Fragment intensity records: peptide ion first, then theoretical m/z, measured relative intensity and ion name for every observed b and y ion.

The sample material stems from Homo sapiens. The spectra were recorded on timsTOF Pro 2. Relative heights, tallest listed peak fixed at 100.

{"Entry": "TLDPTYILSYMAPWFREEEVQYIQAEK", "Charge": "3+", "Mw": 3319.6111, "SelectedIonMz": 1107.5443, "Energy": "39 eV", "msms": [[330.166,100,"b(3)"],[475.251,37,"y(4)"],[528.266,64,"b(5)"],[588.335,21,"y(5)"],[691.330,32,"b(6)"],[804.414,37,"b(7)"],[917.498,44,"b(8)"],[976.481,47,"y(15)^2"],[978.525,47,"y(8)"],[1004.530,39,"b(9)"],[1077.520,41,"y(17)^2"],[1107.532,71,"b(18)^2"],[1107.568,67,"y(9)"],[1167.593,90,"b(10)"],[1298.634,17,"b(11)"],[1315.652,33,"y(21)^2"],[1496.234,54,"y(24)^2"],[1553.747,70,"y(25)^2"]]}

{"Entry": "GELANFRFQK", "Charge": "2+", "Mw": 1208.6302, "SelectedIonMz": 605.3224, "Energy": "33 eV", "msms": [[578.341,41,"y(4)"],[839.452,46,"y(6)"],[910.489,100,"y(7)"],[1023.573,46,"y(8)"],[1063.532,47,"b(9)"]]}

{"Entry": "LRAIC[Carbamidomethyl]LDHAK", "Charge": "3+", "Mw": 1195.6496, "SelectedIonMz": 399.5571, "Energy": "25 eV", "msms": [[270.192,62,"b(2)"],[341.230,77,"b(3)"],[355.209,23,"y(3)"],[372.179,65,"y(6)^2"],[421.731,57,"b(7)^2"],[454.314,88,"b(4)"],[470.236,62,"y(4)"],[490.261,100,"b(8)^2"],[525.779,52,"b(9)^2"],[542.290,34,"y(9)^2"],[583.320,54,"y(5)"],[614.344,60,"b(5)"],[727.428,39,"b(6)"],[743.350,28,"y(6)"],[842.455,52,"b(7)"]]}

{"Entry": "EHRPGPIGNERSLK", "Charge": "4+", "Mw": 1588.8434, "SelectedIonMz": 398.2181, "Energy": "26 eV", "msms": [[260.197,74,"y(2)"],[423.210,70,"b(3)"],[458.764,61,"y(8)^2"],[503.330,57,"y(4)"],[535.801,100,"y(10)^2"],[544.268,64,"b(10)^2"],[577.284,63,"b(5)"],[584.328,94,"y(11)^2"],[632.373,67,"y(5)"],[746.416,61,"y(6)"],[803.437,44,"y(7)"],[844.442,44,"b(8)"],[916.521,39,"y(8)"]]}

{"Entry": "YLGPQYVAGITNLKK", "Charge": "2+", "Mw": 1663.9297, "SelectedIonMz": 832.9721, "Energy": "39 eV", "msms": [[275.208,78,"y(2)"],[334.176,84,"b(3)"],[388.292,100,"y(3)"],[502.335,73,"y(4)"],[603.382,69,"y(5)"],[716.466,8,"y(6)"],[722.351,75,"b(6)"],[773.488,68,"y(7)"],[844.525,92,"y(8)"],[892.456,46,"b(8)"],[943.594,55,"y(9)"],[1062.562,81,"b(10)"],[1106.657,10,"y(10)"],[1331.768,48,"y(12)"],[1390.737,45,"b(13)"]]}

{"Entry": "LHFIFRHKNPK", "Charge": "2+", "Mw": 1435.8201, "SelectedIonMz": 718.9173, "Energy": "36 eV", "msms": [[358.208,67,"y(3)"],[398.219,71,"b(3)"],[511.303,96,"b(4)"],[623.362,48,"y(5)"],[779.464,64,"y(6)"],[814.472,44,"b(6)"],[926.532,59,"y(7)"],[951.531,100,"b(7)"],[1186.684,29,"y(9)"],[1193.669,79,"b(9)"]]}

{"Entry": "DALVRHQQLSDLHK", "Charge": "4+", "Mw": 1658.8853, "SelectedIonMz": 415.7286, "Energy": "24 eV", "msms": [[300.161,100,"y(5)^2"],[397.256,48,"y(3)"],[512.283,27,"y(4)"],[531.296,72,"b(9)^2"],[555.325,57,"b(5)"],[599.315,46,"y(5)"],[631.342,57,"y(10)^2"],[680.876,67,"y(11)^2"],[692.384,42,"b(6)"],[712.399,33,"y(6)"]]}

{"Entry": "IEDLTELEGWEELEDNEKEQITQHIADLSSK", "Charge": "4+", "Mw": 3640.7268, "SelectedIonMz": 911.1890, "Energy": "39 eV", "msms": [[358.161,100,"b(3)"],[434.261,46,"y(4)"],[471.245,44,"b(4)"],[499.767,34,"y(9)^2"],[549.288,28,"y(5)"],[572.293,23,"b(5)"],[701.335,29,"b(6)"],[733.409,8,"y(7)"],[814.419,25,"b(7)"],[920.974,29,"y(16)^2"],[943.462,67,"b(8)"],[978.487,33,"y(17)^2"],[998.527,25,"y(9)"],[1043.008,33,"y(18)^2"],[1151.516,24,"b(19)^2"],[1186.563,22,"b(10)"],[1215.545,17,"b(20)^2"],[1228.593,13,"y(21)^2"],[1322.611,24,"b(22)^2"],[1350.143,24,"y(23)^2"],[1414.665,55,"y(24)^2"]]}

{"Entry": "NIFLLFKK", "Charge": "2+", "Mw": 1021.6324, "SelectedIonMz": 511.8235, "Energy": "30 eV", "msms": [[228.134,20,"b(2)"],[275.208,23,"y(2)"],[375.203,26,"b(3)"],[422.276,18,"y(3)"],[488.287,14,"b(4)"],[535.360,17,"y(4)"],[601.371,20,"b(5)"],[648.444,24,"y(5)"],[795.513,100,"y(6)"],[876.534,9,"b(7)"],[908.597,13,"y(7)"]]}

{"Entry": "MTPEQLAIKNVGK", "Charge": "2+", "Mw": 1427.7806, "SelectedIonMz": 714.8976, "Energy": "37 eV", "msms": [[233.095,84,"b(2)"],[417.246,59,"y(4)"],[459.191,44,"b(4)"],[545.341,80,"y(5)"],[587.249,82,"b(5)"],[658.425,96,"y(6)"],[729.462,24,"y(7)"],[884.455,100,"b(8)"],[970.604,20,"y(9)"],[1099.647,36,"y(10)"],[1196.700,48,"y(11)"],[1282.682,35,"b(12)"]]}

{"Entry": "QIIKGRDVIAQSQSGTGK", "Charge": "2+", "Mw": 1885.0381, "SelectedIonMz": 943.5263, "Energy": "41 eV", "msms": [[305.182,77,"y(3)"],[483.329,100,"b(4)"],[696.452,56,"b(6)"],[792.385,46,"y(8)"],[1346.702,72,"y(13)"]]}